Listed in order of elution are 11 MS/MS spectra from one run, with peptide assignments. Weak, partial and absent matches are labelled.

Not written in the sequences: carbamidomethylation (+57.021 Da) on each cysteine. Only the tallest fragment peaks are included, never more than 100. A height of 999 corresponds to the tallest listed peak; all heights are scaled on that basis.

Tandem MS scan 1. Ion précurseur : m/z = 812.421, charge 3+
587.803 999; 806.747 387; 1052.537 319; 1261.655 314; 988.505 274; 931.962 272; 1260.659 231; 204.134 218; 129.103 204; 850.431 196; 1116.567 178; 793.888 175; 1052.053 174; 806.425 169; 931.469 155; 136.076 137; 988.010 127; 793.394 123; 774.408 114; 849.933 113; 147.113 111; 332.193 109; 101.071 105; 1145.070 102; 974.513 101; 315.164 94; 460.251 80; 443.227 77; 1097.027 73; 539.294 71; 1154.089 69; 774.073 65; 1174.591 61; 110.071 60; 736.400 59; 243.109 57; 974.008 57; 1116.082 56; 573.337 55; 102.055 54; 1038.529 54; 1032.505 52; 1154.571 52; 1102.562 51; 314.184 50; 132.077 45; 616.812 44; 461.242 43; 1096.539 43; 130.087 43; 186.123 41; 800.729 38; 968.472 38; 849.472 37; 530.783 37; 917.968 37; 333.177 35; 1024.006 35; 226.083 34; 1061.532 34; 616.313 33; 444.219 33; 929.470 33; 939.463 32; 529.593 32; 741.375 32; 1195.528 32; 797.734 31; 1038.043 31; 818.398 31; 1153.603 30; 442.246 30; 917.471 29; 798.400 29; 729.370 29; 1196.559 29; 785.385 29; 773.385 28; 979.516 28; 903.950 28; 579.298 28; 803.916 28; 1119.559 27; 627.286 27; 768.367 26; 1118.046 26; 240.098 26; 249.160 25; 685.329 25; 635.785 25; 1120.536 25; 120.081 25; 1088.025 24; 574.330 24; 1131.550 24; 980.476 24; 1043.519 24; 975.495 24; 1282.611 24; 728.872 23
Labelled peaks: y1 (147.113); y2 (204.134); y3 (332.193); y4 (460.251); y5 (573.337); y6 (736.400); y11 (1260.659); y20^3 (774.073); b10 (1174.591); b10^2 (587.803); b11^2 (616.313); b13^2 (728.872); b14^2 (793.394); b15^2 (849.933); b16^2 (931.469); b17^2 (988.010); y1-18 (129.103); y1-17 (130.087); y2-18 (186.123); y3-18 (314.184); y3-17 (315.164); y4-17 (443.227); y19-17^2 (1116.567); b18-17^2 (1043.519); imm Q (101.071); imm E (102.055); imm Y (136.076); b11^2+i (616.812); b13^2+i (729.370); y20^3+i (774.408); b15^2+i (850.431); b16^2+i (931.962); b17^2+i (988.505); y11+i (1261.655)
Rank 1: NALRRPSYTN(+0.98)GPQEIYIQQGK picked at isotope +1
Reliability: more likely than not, 75%
Close rivals: N(+0.98)ALRRPSYTNGPQ(+0.98)EIYIQQGK - less likely, 5%

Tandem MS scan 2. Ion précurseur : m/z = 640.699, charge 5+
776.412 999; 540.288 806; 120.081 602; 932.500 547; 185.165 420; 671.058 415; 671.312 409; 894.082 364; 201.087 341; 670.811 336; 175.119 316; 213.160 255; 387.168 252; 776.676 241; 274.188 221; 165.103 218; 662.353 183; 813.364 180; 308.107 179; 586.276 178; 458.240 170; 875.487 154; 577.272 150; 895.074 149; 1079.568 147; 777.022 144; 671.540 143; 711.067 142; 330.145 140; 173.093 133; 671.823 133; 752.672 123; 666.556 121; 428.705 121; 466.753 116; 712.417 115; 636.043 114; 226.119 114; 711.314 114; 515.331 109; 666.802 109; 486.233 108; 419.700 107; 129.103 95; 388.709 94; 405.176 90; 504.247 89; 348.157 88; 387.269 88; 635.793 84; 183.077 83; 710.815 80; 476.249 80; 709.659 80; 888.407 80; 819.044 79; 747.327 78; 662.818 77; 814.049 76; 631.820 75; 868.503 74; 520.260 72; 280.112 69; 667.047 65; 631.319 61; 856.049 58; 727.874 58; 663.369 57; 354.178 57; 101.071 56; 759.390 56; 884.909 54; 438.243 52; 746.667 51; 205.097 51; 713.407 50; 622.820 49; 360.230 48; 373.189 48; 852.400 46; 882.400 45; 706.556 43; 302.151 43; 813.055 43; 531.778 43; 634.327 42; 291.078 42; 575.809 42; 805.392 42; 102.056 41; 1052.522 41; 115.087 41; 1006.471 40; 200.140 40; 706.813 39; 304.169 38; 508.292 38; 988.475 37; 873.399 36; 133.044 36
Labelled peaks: -
Rank 1: no confident match

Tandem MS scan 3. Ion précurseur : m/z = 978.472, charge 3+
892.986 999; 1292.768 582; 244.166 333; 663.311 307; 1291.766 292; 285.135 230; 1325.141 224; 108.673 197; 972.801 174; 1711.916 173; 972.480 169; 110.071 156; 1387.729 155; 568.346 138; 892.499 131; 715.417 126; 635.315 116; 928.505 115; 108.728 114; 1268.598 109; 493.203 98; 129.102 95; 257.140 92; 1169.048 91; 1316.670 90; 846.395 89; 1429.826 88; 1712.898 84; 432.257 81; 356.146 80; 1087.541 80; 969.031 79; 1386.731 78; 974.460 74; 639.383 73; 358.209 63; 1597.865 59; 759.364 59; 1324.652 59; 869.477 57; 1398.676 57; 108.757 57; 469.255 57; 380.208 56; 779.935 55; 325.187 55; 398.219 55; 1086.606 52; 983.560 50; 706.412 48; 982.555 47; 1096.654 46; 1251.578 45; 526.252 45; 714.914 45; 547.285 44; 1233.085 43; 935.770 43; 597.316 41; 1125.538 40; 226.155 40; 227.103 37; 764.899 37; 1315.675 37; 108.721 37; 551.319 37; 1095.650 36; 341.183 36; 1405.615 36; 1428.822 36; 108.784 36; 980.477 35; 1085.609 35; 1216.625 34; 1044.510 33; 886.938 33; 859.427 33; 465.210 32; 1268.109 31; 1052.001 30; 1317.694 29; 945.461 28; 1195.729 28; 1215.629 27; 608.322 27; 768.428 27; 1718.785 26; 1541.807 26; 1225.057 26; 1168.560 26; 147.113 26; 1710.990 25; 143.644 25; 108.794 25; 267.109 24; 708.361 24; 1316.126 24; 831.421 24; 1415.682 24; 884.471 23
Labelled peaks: y1 (147.113); y3 (432.257); y4 (547.285); y6 (759.364); y7 (846.395); y8 (974.460); y9 (1087.541); y10 (1215.629); y10^2 (608.322); y12^2 (708.361); y13^2 (764.899); y15^2 (886.938); y18^2 (1052.001); y19^2 (1125.538); y20^2 (1169.048); y21^2 (1233.085); y22^2 (1268.598); y23^2 (1325.141); y24^2 (1398.676); b2 (285.135); b3 (398.219); b4 (469.255); b5 (597.316); b7 (831.421); b8 (945.461); b12 (1405.615); b15 (1718.785); b17^2 (980.477); b18^2 (1044.510); b22^2 (1251.578); y1-18 (129.102); y23-18^2 (1316.126); b3-18 (380.208); a2 (257.140); parent-17^3 (972.801); imm H (110.071); y10+i (1216.625)
Rank 1: HFLAQSFNTN(+0.98)EDIAEKLQSPDDERK
Reliability: highly likely, 90%
Close rivals: none found

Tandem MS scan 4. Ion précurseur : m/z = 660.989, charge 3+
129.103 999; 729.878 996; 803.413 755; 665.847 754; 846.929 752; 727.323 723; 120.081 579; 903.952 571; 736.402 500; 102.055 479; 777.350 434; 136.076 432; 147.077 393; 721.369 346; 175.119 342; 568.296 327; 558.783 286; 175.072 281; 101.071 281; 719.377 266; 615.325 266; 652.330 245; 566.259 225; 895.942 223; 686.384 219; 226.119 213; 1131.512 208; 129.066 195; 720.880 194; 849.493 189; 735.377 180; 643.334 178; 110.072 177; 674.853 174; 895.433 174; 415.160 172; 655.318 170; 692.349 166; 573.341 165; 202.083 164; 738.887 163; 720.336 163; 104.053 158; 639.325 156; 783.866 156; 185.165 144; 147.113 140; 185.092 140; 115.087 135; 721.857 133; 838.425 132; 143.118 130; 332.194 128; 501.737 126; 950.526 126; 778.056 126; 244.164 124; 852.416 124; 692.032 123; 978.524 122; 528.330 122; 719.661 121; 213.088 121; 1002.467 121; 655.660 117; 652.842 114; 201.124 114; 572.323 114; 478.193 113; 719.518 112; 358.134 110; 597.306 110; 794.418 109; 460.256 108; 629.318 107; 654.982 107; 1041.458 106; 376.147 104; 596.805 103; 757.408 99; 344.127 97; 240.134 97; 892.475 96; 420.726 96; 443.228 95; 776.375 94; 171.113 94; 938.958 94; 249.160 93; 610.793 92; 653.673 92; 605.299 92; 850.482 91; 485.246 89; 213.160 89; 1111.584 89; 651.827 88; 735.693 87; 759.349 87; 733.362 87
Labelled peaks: y1 (175.119); y7^2 (420.726); y8^2 (485.246); y9^2 (558.783); y10^2 (615.325); y11^2 (665.847); y12^2 (729.878); y13^2 (803.413); y14^2 (846.929); y15^2 (903.952); b2 (175.072); b4 (376.147); y12-17^2 (721.369); y15-17^2 (895.433); y16-17^2 (938.958); b4-18 (358.134); a2 (147.077); parent-18^3 (654.982); parent-17^3 (655.318); imm Q (101.071); imm E (102.055); imm F (120.081); y15-17^2+i (895.942)
Rank 1: SSNSFQTLFEN(-17.03)QNGRIR
Reliability: less likely, 30%
Close rivals: SSNSFQTLFENQN(-17.03)GRIR - less likely, 30%; SSNSFQTLFENQ(-17.03)NGRIR - less likely, 10%
These differ only in where the modification sits.

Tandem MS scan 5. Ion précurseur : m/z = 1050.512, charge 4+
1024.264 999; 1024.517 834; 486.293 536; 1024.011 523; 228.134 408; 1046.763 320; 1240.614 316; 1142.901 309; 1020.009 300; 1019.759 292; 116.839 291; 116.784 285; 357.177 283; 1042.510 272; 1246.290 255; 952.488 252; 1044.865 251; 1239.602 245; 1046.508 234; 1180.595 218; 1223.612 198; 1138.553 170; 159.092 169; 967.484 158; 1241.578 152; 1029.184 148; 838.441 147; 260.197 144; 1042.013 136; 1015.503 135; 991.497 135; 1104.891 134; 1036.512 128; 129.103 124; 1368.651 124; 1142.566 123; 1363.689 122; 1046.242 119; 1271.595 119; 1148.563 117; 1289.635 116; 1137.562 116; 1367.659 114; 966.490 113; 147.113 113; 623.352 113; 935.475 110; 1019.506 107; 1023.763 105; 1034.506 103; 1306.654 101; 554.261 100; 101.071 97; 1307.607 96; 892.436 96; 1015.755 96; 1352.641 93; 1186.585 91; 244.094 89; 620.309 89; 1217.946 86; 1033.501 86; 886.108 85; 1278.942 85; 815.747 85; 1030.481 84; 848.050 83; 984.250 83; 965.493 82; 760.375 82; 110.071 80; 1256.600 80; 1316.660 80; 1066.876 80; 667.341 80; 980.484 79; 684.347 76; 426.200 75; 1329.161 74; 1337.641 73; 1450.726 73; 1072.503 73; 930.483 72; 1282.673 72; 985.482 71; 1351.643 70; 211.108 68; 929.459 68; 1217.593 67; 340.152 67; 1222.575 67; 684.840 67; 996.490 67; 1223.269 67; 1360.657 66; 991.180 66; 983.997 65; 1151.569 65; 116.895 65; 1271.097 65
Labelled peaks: -
Rank 1: not identified

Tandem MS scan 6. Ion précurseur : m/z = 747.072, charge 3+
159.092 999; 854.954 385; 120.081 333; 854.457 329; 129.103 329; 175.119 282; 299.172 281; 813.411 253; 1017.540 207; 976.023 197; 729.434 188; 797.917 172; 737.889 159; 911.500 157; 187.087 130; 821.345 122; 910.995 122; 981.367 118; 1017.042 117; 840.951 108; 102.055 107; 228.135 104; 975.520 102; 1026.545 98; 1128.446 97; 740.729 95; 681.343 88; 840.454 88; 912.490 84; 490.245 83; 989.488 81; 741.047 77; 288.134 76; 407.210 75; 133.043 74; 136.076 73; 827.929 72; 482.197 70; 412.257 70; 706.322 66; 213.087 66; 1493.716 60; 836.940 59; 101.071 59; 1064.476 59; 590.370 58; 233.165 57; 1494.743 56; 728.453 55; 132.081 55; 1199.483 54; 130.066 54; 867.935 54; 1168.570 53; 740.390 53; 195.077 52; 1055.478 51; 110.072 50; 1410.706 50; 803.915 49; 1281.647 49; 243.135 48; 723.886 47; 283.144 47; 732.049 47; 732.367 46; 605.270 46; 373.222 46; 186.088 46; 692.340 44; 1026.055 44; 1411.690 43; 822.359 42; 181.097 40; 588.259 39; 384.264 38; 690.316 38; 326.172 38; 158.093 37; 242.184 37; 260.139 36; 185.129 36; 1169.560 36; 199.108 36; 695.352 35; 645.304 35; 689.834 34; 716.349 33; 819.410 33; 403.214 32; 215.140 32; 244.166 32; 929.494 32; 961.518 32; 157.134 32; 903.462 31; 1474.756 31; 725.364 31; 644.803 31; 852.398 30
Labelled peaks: -
Rank 1: no reliable match

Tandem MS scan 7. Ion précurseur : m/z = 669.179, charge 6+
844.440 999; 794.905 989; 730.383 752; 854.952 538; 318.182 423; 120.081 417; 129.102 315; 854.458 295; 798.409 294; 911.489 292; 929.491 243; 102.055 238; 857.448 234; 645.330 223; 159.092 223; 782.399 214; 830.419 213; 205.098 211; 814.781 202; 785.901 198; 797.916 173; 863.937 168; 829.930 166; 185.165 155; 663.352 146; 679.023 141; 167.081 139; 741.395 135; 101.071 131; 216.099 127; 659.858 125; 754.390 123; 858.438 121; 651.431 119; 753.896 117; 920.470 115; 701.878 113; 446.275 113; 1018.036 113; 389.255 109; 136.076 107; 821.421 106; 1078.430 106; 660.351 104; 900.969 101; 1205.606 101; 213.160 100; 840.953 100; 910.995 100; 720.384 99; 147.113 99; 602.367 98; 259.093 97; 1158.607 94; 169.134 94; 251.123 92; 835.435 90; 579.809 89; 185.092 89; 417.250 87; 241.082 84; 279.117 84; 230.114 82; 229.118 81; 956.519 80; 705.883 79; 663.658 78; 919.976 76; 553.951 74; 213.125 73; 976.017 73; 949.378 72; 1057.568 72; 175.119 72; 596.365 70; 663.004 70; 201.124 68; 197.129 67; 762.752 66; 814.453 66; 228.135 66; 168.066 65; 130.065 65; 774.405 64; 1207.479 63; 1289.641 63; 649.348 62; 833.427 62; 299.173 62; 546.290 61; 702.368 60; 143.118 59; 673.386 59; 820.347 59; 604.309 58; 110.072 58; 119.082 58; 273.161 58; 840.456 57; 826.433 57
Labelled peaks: y1 (175.119); y4 (446.275); y6 (602.367); y8 (833.427); y11 (1205.606); y15^2 (829.930); b2 (228.135); b3 (299.173); b13^2 (741.395); b15^2 (798.409); b16^2 (854.952); b17^2 (911.489); b18^2 (976.017); y15-17^2 (821.421); b19-17^2 (1018.036); imm Q (101.071); imm E (102.055); imm F (120.081); imm W (159.092)
Rank 1: LNALKPDN(+0.98)RIESEGGLIETWNPNNKPFQCAGVALSR
Reliability: more likely than not, 70%
Close rivals: LN(+0.98)ALKPDNRIESEGGLIETWNPNNKPFQCAGVALSR - less likely, 10%
These differ only in where the modification sits.

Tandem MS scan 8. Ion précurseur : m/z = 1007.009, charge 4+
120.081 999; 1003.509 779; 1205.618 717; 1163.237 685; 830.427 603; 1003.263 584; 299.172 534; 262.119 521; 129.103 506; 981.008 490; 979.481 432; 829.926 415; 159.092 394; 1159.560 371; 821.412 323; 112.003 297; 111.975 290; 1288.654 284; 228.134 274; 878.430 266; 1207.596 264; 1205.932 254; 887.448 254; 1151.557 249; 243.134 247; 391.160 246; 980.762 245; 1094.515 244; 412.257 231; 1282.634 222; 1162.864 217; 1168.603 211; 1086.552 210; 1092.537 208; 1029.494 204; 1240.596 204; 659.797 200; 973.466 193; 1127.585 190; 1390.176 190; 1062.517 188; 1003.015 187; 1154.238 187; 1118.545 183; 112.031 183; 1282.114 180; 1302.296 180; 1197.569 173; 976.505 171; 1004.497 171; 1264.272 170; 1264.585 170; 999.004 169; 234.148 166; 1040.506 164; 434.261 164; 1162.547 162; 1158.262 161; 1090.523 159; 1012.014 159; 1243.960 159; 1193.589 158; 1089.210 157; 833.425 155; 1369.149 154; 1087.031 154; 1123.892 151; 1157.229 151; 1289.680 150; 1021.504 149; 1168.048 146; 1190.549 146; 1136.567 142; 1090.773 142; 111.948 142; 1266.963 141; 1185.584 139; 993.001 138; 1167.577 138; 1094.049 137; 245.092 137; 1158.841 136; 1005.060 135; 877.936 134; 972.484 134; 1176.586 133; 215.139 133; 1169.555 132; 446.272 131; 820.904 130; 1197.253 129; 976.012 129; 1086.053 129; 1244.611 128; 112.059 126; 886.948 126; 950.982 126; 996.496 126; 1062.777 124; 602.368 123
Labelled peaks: y4 (446.272); y6 (602.368); y8 (833.425); y11 (1205.618); y15^2 (829.926); y16^2 (886.948); y18^2 (1021.504); y22^2 (1244.611); y31^3 (1162.547); b2 (228.134); b3 (299.172); b4 (412.257); y15-17^2 (821.412); y16-18^2 (877.936); y16-17^2 (878.430); y21-17^2 (1207.596); b20-17^2 (1118.545); int(GGF) (262.119); int(EGGF) (391.160); imm F (120.081); imm W (159.092); y15^2+i (830.427); y16^2+i (887.448)
Rank 1: LNALKPDNRIESEGGFIET(-18.01)WNPNNKPFQCAGVALSR
Reliability: less likely, 30%
Close rivals: none found

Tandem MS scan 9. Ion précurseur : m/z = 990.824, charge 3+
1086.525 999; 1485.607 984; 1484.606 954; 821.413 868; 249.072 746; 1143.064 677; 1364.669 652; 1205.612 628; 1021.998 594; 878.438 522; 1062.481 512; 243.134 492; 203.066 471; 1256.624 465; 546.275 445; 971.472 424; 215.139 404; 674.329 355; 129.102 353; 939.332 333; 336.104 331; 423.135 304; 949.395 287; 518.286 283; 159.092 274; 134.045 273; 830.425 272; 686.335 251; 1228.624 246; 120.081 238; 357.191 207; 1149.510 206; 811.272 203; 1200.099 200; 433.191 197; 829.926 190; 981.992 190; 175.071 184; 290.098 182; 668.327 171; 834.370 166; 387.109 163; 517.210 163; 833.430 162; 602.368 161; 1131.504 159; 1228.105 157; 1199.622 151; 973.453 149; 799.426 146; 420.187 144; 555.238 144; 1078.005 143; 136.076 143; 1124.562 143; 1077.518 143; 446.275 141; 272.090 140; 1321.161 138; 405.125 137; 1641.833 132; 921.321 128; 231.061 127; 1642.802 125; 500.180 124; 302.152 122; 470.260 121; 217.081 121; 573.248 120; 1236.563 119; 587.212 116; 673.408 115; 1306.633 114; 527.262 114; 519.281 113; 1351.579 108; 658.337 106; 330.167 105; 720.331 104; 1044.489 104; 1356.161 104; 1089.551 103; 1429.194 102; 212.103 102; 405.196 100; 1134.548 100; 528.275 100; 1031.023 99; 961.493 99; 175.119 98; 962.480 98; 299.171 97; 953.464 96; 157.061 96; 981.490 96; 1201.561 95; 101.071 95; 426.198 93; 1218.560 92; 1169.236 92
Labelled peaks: y1 (175.119); y4 (446.275); y6 (602.368); y7 (673.408); y8 (833.430); y9 (961.493); y11 (1205.612); y15 (1641.833); y15^2 (821.413); y16^2 (878.438); y17^2 (971.472); y18^2 (1021.998); y19^2 (1086.525); y20^2 (1143.064); y21^2 (1199.622); y22^2 (1228.105); y23^2 (1256.624); y24^2 (1321.161); y25^2 (1364.669); y26^2 (1429.194); b2 (243.134); b3 (330.167); b6 (573.248); b7 (686.335); b8 (799.426); b20^2 (1149.510); y10-17^2 (546.275); y17-18^2 (962.480); y19-18^2 (1077.518); y19-17^2 (1078.005); y20-17^2 (1134.548); y25-17^2 (1356.161); b6-18 (555.238); b7-18 (668.327); a2 (215.139); int(NP) (212.103); int(ES) (217.081); int(AGVA) (299.171); imm Q (101.071); imm F (120.081); imm W (159.092)
Rank 1: IESEGGLIETWNPN(-17.03)NKPFQCAGVALSR
Reliability: less likely, 35%
Close rivals: IESEGGLIETWNPNN(-17.03)KPFQCAGVALSR - less likely, 35%
These differ only in where the modification sits.

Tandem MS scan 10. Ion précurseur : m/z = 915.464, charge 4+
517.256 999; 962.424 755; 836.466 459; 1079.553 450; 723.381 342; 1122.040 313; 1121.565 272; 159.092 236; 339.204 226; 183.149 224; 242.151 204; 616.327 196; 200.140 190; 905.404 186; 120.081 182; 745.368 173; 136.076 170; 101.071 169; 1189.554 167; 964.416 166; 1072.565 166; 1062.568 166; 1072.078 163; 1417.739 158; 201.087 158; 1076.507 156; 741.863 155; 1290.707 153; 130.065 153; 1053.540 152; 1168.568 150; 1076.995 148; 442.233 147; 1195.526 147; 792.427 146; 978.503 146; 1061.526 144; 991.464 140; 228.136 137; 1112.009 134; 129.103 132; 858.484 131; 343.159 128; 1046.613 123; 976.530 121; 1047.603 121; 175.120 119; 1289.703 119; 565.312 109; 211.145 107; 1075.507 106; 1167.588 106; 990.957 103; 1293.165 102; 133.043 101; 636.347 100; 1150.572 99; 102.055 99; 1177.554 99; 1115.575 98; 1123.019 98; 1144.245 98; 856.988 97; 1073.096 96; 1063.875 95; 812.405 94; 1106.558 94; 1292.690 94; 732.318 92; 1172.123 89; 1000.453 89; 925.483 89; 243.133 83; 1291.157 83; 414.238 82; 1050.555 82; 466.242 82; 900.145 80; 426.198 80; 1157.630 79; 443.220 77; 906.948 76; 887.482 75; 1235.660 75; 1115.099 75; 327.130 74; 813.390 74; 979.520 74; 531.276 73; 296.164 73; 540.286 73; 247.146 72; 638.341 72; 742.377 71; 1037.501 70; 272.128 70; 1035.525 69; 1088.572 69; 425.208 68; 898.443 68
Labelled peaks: y1 (175.120); y4 (517.256); y5 (616.327); y6 (745.368); y7 (905.404); y8 (962.424); y9 (1075.507); y10 (1189.554); y18^2 (1037.501); y20^2 (1121.565); b3 (272.128); b5 (442.233); b9 (792.427); b10 (978.503); b11 (1079.553); b13 (1289.703); b14 (1417.739); b24^2 (1235.660); b25^2 (1292.690); b5-17 (425.208); b20-17^2 (976.530); b22-17^2 (1106.558); a5 (414.238); int(GVA) (228.136); int(PIQ) (339.204); imm Q (101.071); imm E (102.055); imm C(cam) (133.043); imm W (159.092); b13+i (1290.707)
Rank 1: VN(+0.98)GVAPGPVWTPIQPASKPAEMIQNLGCEVPMNR
Reliability: highly likely, 85%
Close rivals: none found
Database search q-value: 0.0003

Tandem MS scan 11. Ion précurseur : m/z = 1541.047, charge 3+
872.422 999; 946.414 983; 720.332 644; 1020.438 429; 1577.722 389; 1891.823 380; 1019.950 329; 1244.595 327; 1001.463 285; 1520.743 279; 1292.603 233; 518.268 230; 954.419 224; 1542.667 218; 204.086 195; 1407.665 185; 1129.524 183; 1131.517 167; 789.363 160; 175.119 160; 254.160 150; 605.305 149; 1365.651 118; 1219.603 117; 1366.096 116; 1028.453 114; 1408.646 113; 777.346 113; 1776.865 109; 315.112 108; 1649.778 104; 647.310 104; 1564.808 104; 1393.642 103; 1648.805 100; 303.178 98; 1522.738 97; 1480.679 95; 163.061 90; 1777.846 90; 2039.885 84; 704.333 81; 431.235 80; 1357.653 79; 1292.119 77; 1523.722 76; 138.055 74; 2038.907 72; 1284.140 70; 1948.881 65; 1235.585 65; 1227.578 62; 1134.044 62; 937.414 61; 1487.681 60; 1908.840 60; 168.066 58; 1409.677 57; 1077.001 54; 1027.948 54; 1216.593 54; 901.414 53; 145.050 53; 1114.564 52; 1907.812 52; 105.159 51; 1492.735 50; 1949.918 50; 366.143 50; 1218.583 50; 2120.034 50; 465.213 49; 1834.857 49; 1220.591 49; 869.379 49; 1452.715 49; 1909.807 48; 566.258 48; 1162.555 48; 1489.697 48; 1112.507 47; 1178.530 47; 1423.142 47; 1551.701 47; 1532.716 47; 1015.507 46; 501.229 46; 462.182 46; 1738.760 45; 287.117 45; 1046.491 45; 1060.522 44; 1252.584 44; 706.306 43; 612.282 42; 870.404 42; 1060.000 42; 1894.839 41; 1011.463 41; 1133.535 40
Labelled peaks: y1 (175.119); y2 (303.178); y3 (431.235); y4 (518.268); y5 (647.310); y7 (872.422); y8 (1001.463); y8^2 (501.229); y9 (1129.524); y10 (1292.603); y11 (1393.642); y12 (1480.679); y13 (1577.722); y13^2 (789.363); y14^2 (869.379); y16 (1891.823); y16^2 (946.414); y17 (2038.907); y17^2 (1019.950); y20^2 (1178.530); y25^2 (1423.142); b2 (254.160); b5 (605.305); b6 (720.332); b7 (777.346); b10 (1131.517); b10^2 (566.258); b11 (1244.595); b12 (1407.665); b12^2 (704.333); b13 (1520.743); b14 (1648.805); b15 (1776.865); b17 (1948.881); b19^2 (1060.000); b20^2 (1133.535); b22^2 (1235.585); b23^2 (1292.119); b24^2 (1365.651); y9-17 (1112.507); y16-18^2 (937.414); y27-17^2 (1542.667); b11-17 (1227.578); a11 (1216.593); a13 (1492.735); int(PGC) (315.112); int(FPGC) (462.182); int(PSTYQE) (706.306); b20^2+i (1134.044)
Rank 1: RPSYTN(+0.98)GPQEIYIQQGN(+0.98)GIFGM(+15.99)IFPGCPSTYQEPQESQQR
Reliability: more likely than not, 70%
Close rivals: RPSYTN(+0.98)GPQEIYIQ(+0.98)QGNGIFGM(+15.99)IFPGCPSTYQEPQESQQR - less likely, 15%; RPSYTN(+0.98)GPQEIYIQQ(+0.98)GNGIFGM(+15.99)IFPGCPSTYQEPQESQQR - less likely, 10%
These differ only in where the modification sits.

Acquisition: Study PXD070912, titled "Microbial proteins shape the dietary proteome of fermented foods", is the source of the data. Metaproteomic survey of 17 fermented foods, each analysed in triplicate, to measure how much microbial protein contributes to the food proteome. This subset holds three tempeh runs. Conditions of this sample: material: tempeh; extract: SDS lysate, S-Trap tryptic peptides. Protease: trypsin. These are HCD spectra acquired on Orbitrap Exploris 480.